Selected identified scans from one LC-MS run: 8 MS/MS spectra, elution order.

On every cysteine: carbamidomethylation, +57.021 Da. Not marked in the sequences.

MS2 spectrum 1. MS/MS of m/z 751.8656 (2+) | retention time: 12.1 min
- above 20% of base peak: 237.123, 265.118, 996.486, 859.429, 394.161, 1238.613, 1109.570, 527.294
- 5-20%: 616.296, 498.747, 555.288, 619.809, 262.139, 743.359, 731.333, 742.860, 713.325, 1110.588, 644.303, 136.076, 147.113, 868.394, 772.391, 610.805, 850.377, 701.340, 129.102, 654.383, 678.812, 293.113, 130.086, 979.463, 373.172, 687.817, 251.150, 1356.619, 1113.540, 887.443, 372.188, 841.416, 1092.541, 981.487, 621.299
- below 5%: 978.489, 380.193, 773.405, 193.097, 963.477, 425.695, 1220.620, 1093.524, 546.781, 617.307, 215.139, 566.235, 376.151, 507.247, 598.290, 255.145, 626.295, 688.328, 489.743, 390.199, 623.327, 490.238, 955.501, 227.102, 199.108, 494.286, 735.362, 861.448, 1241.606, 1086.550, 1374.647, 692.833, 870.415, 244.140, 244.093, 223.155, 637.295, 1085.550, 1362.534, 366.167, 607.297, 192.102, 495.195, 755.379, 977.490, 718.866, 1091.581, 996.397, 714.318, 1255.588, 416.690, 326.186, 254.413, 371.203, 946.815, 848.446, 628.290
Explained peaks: 129.10 [y1-H2O]; 130.09 [y1-NH3]; 136.08 [Y immonium]; 147.11 [y1]; 199.11 [int PE-CO]; 223.16 [int LH-CO]; 227.10 [int PE]; 237.12 [a2]; 244.09 [int QD]; 244.14 [int SR]; 251.15 [int LH]; 262.14 [y2]; 265.12 [b2]; 293.11 [int YE]; 366.17 [b6²⁺]; 372.19 [y3-H2O]; 373.17 [y3-NH3]; 376.15 [b3-H2O]; 380.19 [int ELH]; 390.20 [y3]; 394.16 [b3]; 489.74 [y8-H2O²⁺]; 490.24 [y8-NH3²⁺]; 494.29 [int LHSR]; 498.75 [y8²⁺]; 507.25 [b4]; 546.78 [y9-NH3²⁺]; 555.29 [y9²⁺]; 610.81 [y10-H2O²⁺]; 616.30 [y5]; 619.81 [y10²⁺]; 621.30 [b10²⁺]; 626.30 [b5-H2O]; 644.30 [b5]; 678.81 [b11²⁺]; 692.83 [y11-NH3²⁺]; 701.34 [y11²⁺]; 713.33 [b6-H2O]; 731.33 [b6]; 742.86 [p-H2O²⁺]; 743.36 [p-NH3²⁺]; 772.39 [y6]; 841.42 [y7-H2O]; 859.43 [y7]; 870.42 [b7-NH3]; 887.44 [b7]; 979.46 [y8-NH3]; 996.49 [y8]; 1092.54 [y9-NH3]; 1109.57 [y9]; 1113.54 [b9]; 1238.61 [y10]; 1356.62 [b11]
Peptide: TYELHSRPEQDK [confident]
Molecular formula: C64H99N19O23
Precursor neutral mass: 1501.717 Da

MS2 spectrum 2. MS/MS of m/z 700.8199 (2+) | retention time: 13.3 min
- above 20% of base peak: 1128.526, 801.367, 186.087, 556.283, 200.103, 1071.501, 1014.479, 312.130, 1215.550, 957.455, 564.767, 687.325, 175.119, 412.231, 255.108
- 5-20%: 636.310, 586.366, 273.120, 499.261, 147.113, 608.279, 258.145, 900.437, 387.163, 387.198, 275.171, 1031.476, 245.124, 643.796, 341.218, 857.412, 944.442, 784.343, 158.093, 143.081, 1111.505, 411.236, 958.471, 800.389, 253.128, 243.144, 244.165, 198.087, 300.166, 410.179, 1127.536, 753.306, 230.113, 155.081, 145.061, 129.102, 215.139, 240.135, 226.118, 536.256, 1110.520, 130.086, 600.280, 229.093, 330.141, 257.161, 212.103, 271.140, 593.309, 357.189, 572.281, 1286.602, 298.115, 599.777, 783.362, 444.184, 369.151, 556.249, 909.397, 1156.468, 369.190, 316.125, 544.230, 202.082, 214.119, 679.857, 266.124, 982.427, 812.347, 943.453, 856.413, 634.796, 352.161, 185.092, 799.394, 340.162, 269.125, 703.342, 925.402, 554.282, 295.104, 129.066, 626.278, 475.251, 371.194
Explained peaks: 129.10 [y1-H2O]; 130.09 [y1-NH3]; 145.06 [int SG]; 147.11 [y1]; 158.09 [a2]; 186.09 [b2]; 202.08 [int SGG]; 214.12 [int VN]; 229.09 [int GGGG]; 245.12 [a3]; 255.11 [b3-H2O]; 257.16 [y2-H2O]; 258.15 [y2-NH3]; 266.12 [int HQ]; 271.14 [int GVN]; 273.12 [b3]; 275.17 [y2]; 312.13 [b4-H2O]; 330.14 [b4]; 369.15 [b5-H2O]; 387.16 [b5]; 410.18 [int GSHQ]; 412.23 [y3]; 444.18 [b6]; 499.26 [y4]; 536.26 [y11²⁺]; 556.25 [y12-NH3²⁺]; 556.28 [y5]; 564.77 [y12²⁺]; 572.28 [a8]; 600.28 [b8]; 608.28 [y13²⁺]; 634.80 [y14-H2O²⁺]; 643.80 [y14²⁺]; 687.33 [y6]; 783.36 [y7-H2O]; 784.34 [y7-NH3]; 801.37 [y7]; 900.44 [y8]; 957.46 [y9]; 1014.48 [y10]; 1071.50 [y11]; 1110.52 [y12-H2O]; 1111.51 [y12-NH3]; 1128.53 [y12]; 1215.55 [y13]; 1286.60 [y14]
Peptide: (+43.01)-AASGGGGVNMGSHQK [confident]
Molecular formula: C54H89N21O21S
Precursor neutral mass: 1399.625 Da

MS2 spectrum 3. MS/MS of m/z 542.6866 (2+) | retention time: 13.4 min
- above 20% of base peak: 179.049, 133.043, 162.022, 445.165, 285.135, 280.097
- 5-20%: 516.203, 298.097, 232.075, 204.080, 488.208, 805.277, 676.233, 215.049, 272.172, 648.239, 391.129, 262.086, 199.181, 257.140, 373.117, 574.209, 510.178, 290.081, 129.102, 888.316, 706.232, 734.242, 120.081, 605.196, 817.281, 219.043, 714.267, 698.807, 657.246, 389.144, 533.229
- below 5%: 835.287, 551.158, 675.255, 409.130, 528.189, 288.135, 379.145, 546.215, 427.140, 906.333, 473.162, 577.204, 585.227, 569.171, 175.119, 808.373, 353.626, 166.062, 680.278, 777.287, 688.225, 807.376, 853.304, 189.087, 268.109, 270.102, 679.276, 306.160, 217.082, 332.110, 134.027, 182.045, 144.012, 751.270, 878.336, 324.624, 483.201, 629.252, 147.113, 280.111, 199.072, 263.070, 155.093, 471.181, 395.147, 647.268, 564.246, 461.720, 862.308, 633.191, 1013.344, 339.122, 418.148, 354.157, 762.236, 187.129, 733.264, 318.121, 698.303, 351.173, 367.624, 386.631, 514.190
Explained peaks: 120.08 [F immonium]; 133.04 [C(cam) immonium]; 179.05 [y1]; 204.08 [a2]; 232.08 [b2]; 262.09 [y2-H2O]; 280.10 [y2]; 379.15 [b3]; 391.13 [y3-H2O]; 409.13 [int HCE-H2O]; 418.15 [y6-H2O²⁺]; 427.14 [int HCE]; 445.17 [int CFH]; 488.21 [a4]; 516.20 [b4]; 528.19 [int HCET]; 551.16 [y4-H2O]; 569.17 [y4]; 574.21 [int FHCE]; 605.20 [int CFHC]; 648.24 [a5]; 676.23 [b5]; 688.23 [y5-H2O]; 706.23 [y5]; 777.29 [a6]; 805.28 [b6]; 835.29 [y6-H2O]; 853.30 [y6]; 878.34 [a7]; 888.32 [b7-H2O]; 906.33 [b7]
Peptide: ACFHCETC [confident]
Molecular formula: C42H61N13O15S3
Precursor neutral mass: 1083.359 Da

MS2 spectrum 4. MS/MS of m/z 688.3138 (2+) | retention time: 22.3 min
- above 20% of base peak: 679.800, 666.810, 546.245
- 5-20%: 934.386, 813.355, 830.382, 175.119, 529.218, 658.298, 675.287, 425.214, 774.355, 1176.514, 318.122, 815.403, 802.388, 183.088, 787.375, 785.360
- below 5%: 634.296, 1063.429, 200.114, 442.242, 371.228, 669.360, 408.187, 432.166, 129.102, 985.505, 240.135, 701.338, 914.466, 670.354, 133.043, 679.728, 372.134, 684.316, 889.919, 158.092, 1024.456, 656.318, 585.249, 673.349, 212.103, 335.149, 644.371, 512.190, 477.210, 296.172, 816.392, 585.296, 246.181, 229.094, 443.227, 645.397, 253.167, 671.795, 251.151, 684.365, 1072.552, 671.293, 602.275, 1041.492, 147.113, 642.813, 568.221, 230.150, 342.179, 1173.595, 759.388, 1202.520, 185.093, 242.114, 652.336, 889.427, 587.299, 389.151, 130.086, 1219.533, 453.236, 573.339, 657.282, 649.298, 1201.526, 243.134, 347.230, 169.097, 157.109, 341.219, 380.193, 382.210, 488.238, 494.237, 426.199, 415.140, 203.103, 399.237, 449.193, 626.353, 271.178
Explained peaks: 133.04 [C(cam) immonium]; 157.11 [y1-H2O]; 158.09 [y1-NH3]; 175.12 [y1]; 200.11 [b1]; 212.10 [int PN]; 243.13 [int LE]; 296.17 [b2-NH3]; 318.12 [y2-NH3]; 335.15 [y2]; 372.13 [int PNC]; 389.15 [int ECV]; 425.21 [b3-NH3]; 432.17 [y3-NH3]; 442.24 [b3]; 449.19 [y3]; 529.22 [y4-NH3]; 546.25 [y4]; 585.25 [b4-NH3]; 602.28 [b4]; 657.28 [y5-H2O]; 673.35 [a5]; 675.29 [y5]; 679.80 [p-NH3²⁺]; 684.32 [b5-NH3]; 701.34 [b5]; 774.36 [y6]; 802.39 [a6]; 813.36 [b6-NH3]; 830.38 [b6]; 934.39 [y7]; 1024.46 [b8-NH3]; 1063.43 [y8]; 1176.51 [y9]
Peptide: (+43.01)-RLECVEPNCR [confident]
Molecular formula: C53H90N20O19S2
Precursor neutral mass: 1374.613 Da

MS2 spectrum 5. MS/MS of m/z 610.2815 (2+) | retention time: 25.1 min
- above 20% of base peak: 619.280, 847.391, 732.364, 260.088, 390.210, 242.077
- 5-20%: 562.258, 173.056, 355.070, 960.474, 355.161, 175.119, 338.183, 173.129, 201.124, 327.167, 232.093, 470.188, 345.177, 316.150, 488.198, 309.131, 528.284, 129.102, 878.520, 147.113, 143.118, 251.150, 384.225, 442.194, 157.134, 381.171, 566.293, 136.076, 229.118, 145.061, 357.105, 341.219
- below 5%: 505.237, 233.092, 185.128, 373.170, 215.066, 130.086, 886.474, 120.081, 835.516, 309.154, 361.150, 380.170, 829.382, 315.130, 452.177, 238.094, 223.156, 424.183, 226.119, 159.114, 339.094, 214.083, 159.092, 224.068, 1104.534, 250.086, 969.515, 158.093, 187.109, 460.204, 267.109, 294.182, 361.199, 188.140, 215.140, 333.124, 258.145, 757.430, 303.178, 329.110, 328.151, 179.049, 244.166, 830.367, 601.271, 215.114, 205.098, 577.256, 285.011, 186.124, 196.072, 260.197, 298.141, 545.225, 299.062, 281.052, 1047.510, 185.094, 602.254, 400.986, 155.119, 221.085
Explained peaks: 145.06 [a2]; 158.09 [y1-NH3]; 173.06 [b2]; 173.13 [int SL-CO]; 175.12 [y1]; 201.12 [int SL]; 215.11 [y2-NH3]; 229.12 [int LD]; 232.09 [a3]; 242.08 [b3-H2O]; 258.15 [int GSL]; 260.09 [b3]; 298.14 [int SLD-H2O]; 303.18 [y3]; 316.15 [int SLD]; 345.18 [a4]; 355.16 [b4-H2O]; 373.17 [b4]; 390.21 [y4]; 460.20 [a5]; 470.19 [b5-H2O]; 488.20 [b5]; 505.24 [y5]; 562.26 [y6]; 602.25 [y7-NH3]; 619.28 [y7]; 732.36 [y8]; 829.38 [y9-H2O]; 847.39 [y9]; 960.47 [y10]; 1047.51 [y11]; 1104.53 [y12]
Peptide: N(+0.98)GSLDLGGDSAGR [confident]
Molecular formula: C47H78N16O22
Precursor neutral mass: 1218.548 Da

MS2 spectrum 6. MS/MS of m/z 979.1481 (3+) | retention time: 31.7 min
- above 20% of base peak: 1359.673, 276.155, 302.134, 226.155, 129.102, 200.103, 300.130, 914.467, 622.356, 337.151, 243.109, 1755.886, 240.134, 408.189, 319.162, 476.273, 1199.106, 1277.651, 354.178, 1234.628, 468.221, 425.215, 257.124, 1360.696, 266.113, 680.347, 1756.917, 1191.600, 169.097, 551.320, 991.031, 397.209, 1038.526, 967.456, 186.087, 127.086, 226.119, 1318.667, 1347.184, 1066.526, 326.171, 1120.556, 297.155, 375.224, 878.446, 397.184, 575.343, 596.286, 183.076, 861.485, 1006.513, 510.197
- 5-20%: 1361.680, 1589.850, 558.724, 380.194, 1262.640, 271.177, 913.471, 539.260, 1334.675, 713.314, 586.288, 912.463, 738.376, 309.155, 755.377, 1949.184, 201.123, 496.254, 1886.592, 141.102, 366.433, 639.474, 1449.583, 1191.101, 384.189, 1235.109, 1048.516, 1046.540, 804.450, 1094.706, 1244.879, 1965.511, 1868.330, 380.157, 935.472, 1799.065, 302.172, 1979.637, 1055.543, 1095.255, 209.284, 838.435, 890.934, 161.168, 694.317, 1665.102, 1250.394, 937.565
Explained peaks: 226.12 [int GPA]; 240.13 [int PAA]; 243.11 [b2]; 257.12 [int AAN]; 276.16 [y2]; 297.16 [int GPAA]; 300.13 [b3]; 302.17 [int TVT]; 326.17 [int PVE]; 354.18 [int QGPA]; 375.22 [y3]; 380.16 [b4-NH3]; 397.18 [b4]; 397.21 [int PVEA]; 468.22 [b5]; 476.27 [y4]; 539.26 [b6]; 551.32 [int PKPVE]; 575.34 [y5]; 596.29 [y11²⁺]; 622.36 [int PKPVEA]; 680.35 [y13²⁺]; 804.45 [y7]; 878.45 [y17²⁺]; 991.03 [y19²⁺]; 1006.51 [y9]; 1046.54 [y20-H2O²⁺]; 1055.54 [y20²⁺]; 1120.56 [y10]; 1191.60 [y11]; 1199.11 [y23²⁺]; 1234.63 [y24²⁺]; 1262.64 [y12]; 1318.67 [y26²⁺]; 1347.18 [y27²⁺]; 1359.67 [y13]; 1755.89 [y17]
Peptide: (+43.01)-AQGPAASAEEPKPVEAPAANSDQTVTVKE [confident]
Molecular formula: C123H199N35O48
Precursor neutral mass: 2934.422 Da

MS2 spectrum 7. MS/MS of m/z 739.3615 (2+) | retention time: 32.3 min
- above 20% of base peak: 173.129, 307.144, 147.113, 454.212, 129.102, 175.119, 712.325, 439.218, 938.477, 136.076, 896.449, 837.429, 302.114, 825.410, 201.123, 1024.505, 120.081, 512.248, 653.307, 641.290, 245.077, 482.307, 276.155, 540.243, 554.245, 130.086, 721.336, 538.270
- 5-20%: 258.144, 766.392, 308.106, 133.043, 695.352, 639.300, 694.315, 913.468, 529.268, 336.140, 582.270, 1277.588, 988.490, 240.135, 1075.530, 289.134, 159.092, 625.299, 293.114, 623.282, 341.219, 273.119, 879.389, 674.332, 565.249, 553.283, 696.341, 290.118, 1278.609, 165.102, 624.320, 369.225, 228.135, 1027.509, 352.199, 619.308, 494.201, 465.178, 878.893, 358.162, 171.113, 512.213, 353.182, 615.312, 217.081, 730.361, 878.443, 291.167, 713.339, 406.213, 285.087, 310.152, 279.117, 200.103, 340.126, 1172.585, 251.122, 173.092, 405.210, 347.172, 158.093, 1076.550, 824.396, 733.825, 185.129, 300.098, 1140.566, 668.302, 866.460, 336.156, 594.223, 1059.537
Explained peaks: 120.08 [F immonium]; 129.10 [y1-H2O]; 130.09 [y1-NH3]; 133.04 [C(cam) immonium]; 147.11 [y1]; 173.09 [int TA]; 173.13 [a2]; 185.13 [int AL]; 200.10 [int AQ]; 201.12 [b2]; 289.13 [y2-H2O]; 290.12 [y2-NH3]; 307.14 [y2]; 308.11 [int FC]; 310.15 [int HTA]; 340.13 [int SDH]; 347.17 [int AQF]; 454.21 [y3]; 512.25 [a5]; 529.27 [y9-H2O²⁺]; 538.27 [y9²⁺]; 540.24 [b5]; 565.25 [y4-NH3]; 582.27 [y4]; 623.28 [b6-H2O]; 639.30 [y11²⁺]; 641.29 [b6]; 653.31 [y5]; 694.32 [b7-H2O]; 712.33 [b7]; 766.39 [y6]; 825.41 [b8]; 837.43 [y7]; 878.44 [b9-H2O]; 896.45 [b9]; 938.48 [y8]; 1024.51 [b10]; 1075.53 [y9]; 1277.59 [y11]
Peptide: SISDHTALAQFCK [confident]
Molecular formula: C63H100N18O21S
Precursor neutral mass: 1476.708 Da

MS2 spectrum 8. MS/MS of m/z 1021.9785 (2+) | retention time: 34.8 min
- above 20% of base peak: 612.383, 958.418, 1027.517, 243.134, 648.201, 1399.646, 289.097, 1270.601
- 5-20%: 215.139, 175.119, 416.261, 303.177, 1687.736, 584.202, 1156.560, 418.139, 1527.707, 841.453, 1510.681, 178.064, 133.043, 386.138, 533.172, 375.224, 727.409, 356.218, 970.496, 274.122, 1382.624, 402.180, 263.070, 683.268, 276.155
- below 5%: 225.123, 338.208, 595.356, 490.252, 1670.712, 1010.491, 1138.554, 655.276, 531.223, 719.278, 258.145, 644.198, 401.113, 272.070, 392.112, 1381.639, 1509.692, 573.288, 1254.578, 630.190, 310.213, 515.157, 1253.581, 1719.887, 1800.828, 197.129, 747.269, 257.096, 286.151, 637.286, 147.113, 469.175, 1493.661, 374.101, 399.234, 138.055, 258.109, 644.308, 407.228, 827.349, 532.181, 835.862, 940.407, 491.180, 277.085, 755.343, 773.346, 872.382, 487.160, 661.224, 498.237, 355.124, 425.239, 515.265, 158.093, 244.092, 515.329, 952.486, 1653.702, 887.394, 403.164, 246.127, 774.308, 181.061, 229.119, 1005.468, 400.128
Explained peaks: 133.04 [C(cam) immonium]; 158.09 [y1-NH3]; 175.12 [y1]; 197.13 [int PV]; 215.14 [a2]; 225.12 [b2-H2O]; 243.13 [b2]; 244.09 [int EN]; 246.13 [int IC-CO]; 258.11 [int QE]; 274.12 [int IC]; 286.15 [y2-NH3]; 289.10 [int CQ]; 303.18 [y2]; 310.21 [int PVL]; 338.21 [b3-H2O]; 356.22 [b3]; 399.23 [y3-NH3]; 400.13 [int CQE-H2O]; 402.18 [int ICQ]; 416.26 [y3]; 418.14 [int CQE]; 425.24 [int DPVL]; 498.24 [b4-H2O]; 515.27 [int LICQ]; 515.33 [y4]; 531.22 [int ICQE]; 532.18 [int CQEN]; 595.36 [y5-NH3]; 612.38 [y5]; 644.31 [b5]; 727.41 [y6]; 755.34 [b6-H2O]; 773.35 [b6]; 835.86 [y14-NH3²⁺]; 841.45 [y7]; 887.39 [b7]; 952.49 [y8-H2O]; 970.50 [y8]; 1010.49 [y9-NH3]; 1027.52 [y9]; 1138.55 [y10-H2O]; 1156.56 [y10]; 1253.58 [y11-NH3]; 1254.58 [y11-NH3 13C]; 1270.60 [y11]; 1381.64 [y12-H2O]; 1382.62 [y12-NH3]; 1399.65 [y12]; 1509.69 [y13-H2O]; 1510.68 [y13-NH3]; 1527.71 [y13]; 1670.71 [y14-NH3]; 1687.74 [y14]; 1800.83 [y15]
Peptide: ELICQENEGENDPVLQR [confident]
Molecular formula: C83H135N25O33S
Precursor neutral mass: 2041.942 Da

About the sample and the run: Source organism: Homo sapiens. Sample conditions: clinical group: histologically normal; time: adult; material: monocytes; extract: basic reversed-phase peptide fractionation; method: basic reversed-phase fractionation, LTQ Orbitrap Elite; fraction: 12. Fragmentation: HCD.